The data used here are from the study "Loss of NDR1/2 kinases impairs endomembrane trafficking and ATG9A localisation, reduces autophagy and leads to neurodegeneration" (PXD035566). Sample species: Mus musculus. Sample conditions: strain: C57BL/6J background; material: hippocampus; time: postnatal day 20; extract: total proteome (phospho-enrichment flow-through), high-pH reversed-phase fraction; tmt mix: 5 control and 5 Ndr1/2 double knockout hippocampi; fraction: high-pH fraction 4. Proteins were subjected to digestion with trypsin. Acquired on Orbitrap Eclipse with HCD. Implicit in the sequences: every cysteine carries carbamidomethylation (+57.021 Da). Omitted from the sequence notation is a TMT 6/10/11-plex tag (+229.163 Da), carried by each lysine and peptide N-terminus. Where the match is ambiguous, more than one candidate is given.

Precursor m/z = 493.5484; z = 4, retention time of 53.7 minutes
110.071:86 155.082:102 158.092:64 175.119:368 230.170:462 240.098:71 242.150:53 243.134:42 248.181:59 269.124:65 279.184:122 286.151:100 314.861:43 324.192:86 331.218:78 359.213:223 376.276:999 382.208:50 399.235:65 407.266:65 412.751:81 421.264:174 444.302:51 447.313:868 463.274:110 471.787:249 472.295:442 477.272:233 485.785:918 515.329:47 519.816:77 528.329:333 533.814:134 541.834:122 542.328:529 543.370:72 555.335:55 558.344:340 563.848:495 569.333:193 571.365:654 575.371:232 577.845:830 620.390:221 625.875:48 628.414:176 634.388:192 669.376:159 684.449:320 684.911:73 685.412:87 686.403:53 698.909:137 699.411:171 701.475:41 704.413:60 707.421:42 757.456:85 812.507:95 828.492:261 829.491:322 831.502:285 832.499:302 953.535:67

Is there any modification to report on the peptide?
No, there is none to report.

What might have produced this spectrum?
RRVAEELALEQAK
Estimated confidence: 0.99
Could also be: none

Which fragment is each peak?
376.28,y1
447.31,y2
575.37,y3
704.41,y4
421.26,b5²⁺
485.79,b6²⁺
324.19,b6³⁺
542.33,b7²⁺
577.85,b8²⁺
634.39,b9²⁺
698.91,b10²⁺
558.34,y3-NH3
686.40,y4-H2O
412.75,b5-NH3²⁺
953.54,b6-NH3
477.27,b6-NH3²⁺
533.81,b7-NH3²⁺
569.33,b8-NH3²⁺
625.88,b9-NH3²⁺
243.13,int EL
230.17,intact tag
699.41,b10²⁺ iso1

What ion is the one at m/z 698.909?
That's b10²⁺ at m/z 698.909, in other words the first 10 residues (RRVAEELALE), charge 2+.

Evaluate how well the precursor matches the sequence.
Compared with the calculated m/z (493.5492), the error amounts to -1.7 ppm.

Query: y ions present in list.
y1, y2, y3 and y4.

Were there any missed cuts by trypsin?
Cleavage was missed after R1 and R2, for a total of 2.